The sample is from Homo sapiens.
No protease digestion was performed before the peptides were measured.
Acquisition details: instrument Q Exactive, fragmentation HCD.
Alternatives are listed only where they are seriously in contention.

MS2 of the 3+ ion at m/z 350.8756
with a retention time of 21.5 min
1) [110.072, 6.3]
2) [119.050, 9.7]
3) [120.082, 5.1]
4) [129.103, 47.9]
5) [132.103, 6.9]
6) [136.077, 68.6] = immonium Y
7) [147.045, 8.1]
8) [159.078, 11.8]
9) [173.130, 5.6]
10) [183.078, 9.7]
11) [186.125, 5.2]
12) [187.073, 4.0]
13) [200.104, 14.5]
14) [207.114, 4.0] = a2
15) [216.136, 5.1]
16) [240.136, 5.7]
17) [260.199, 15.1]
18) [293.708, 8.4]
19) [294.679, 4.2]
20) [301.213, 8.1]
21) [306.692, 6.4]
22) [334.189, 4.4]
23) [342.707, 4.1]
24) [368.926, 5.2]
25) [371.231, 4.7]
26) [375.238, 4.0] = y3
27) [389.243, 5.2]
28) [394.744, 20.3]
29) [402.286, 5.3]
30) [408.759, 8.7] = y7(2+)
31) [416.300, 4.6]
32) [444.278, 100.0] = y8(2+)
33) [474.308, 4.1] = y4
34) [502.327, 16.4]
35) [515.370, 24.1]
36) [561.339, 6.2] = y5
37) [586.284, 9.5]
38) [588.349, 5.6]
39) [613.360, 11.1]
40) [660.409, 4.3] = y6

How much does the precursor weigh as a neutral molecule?
In daltons, 1049.605, from (m/z − 1.00728) × 3.

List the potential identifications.
YARVSVRTV - 99%